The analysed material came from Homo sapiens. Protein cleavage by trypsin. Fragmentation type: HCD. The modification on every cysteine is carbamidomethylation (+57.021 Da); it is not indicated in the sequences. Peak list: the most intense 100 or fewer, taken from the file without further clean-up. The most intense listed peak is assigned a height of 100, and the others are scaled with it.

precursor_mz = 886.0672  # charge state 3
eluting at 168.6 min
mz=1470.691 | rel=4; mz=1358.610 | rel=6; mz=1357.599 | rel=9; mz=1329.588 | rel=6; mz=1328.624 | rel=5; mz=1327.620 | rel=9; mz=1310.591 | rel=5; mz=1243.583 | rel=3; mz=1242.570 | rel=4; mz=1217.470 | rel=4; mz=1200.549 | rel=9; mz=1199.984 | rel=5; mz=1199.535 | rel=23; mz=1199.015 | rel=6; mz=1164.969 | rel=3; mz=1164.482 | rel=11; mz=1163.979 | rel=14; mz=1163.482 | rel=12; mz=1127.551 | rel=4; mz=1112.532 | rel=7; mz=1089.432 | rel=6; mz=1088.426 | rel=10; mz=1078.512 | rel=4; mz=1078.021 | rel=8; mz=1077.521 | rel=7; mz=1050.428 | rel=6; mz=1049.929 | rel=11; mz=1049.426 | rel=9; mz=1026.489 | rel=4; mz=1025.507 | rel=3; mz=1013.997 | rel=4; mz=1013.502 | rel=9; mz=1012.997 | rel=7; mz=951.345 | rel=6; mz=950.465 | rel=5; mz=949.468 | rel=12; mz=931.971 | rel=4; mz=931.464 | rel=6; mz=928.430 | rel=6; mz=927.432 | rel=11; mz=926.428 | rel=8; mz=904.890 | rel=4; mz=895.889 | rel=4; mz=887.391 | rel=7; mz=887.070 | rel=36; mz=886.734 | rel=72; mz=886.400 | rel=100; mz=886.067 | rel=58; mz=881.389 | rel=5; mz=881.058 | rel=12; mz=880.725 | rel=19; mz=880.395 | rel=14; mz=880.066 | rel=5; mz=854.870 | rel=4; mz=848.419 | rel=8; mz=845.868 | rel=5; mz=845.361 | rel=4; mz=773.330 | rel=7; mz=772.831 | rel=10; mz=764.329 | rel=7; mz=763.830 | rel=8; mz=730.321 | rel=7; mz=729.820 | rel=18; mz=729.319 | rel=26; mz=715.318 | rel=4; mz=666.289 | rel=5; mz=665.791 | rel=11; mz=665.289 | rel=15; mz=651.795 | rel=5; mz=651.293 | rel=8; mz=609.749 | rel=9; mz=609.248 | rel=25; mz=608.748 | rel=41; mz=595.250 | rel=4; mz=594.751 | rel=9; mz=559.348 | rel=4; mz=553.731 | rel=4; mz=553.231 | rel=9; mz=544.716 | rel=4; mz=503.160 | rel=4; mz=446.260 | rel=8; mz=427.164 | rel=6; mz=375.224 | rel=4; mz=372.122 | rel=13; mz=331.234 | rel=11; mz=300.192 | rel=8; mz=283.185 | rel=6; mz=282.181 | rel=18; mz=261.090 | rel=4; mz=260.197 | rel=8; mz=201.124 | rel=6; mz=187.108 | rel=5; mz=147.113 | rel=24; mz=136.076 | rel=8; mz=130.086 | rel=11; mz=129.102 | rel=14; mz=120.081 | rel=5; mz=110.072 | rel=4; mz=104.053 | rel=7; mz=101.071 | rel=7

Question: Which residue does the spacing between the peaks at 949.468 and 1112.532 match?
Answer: The difference is 163.064, which corresponds to tyrosine (Y), residue mass 163.063.

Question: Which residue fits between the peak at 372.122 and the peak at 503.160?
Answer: The gap amounts to 131.038; the matching residue is methionine (M) at residue mass 131.040.

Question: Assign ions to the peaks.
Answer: 147.113: y1, 260.197: y2, 331.234: y3, 446.260: y4, 559.348: y5, 848.419: y7, 949.468: y8, 1112.532: y9, 1327.620: y11, 931.464: y15^2, 1012.997: y16^2, 1077.521: y17^2, 372.122: b3, 503.160: b4, 1088.426: b8, 544.716: b8^2, 608.748: b9^2, 665.289: b10^2, 729.319: b11^2, 772.831: b12^2, 904.890: b14^2, 1049.426: b16^2, 1163.482: b18^2, 1199.015: b19^2, 129.102: y1-H2O, 130.086: y1-NH3, 1310.591: y11-NH3, 763.830: b12-H2O^2, 845.361: b13-H2O^2, 895.889: b14-H2O^2, 880.066: prec-H2O^3, 880.395: prec-NH3^3, 886.067: prec^3, 261.090: internal EM, 101.071: immonium Q, 104.053: immonium M, 110.072: immonium H, 136.076: immonium Y, 609.248: b9^2 isotope, 609.749: b9^2 2nd isotope, 665.791: b10^2 isotope, 666.289: b10^2 2nd isotope, 729.820: b11^2 isotope, 730.321: b11^2 2nd isotope, 764.329: b12-H2O^2 isotope, 773.330: b12^2 isotope, 845.868: b13-H2O^2 isotope, 880.725: prec-NH3^3 isotope, 881.058: prec-NH3^3 2nd isotope, 881.389: prec-NH3^3 3rd isotope, 886.400: prec^3 isotope, 886.734: prec^3 2nd isotope, 887.070: prec^3 3rd isotope, 931.971: y15^2 isotope, 950.465: y8 isotope, 1013.502: y16^2 isotope, 1013.997: y16^2 2nd isotope, 1049.929: b16^2 isotope, 1050.428: b16^2 2nd isotope, 1078.021: y17^2 isotope, 1089.432: b8 isotope, 1163.979: b18^2 isotope, 1164.482: b18^2 2nd isotope, 1328.624: y11 isotope

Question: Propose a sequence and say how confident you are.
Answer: (pyro)-QEMMEYRHQIQSYTCEIDALK
How sure: 0.99

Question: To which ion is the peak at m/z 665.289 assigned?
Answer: What appears at m/z 665.289 is b10^2, namely the first 10 residues (QEMMEYRHQI), charge 2+.

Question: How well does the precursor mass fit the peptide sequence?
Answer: Theoretical m/z = 886.0662, thus error = +1.1 ppm.

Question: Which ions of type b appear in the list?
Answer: b3, b4, b8, b9, b10, b11, b12, b14, b16, b18 and b19.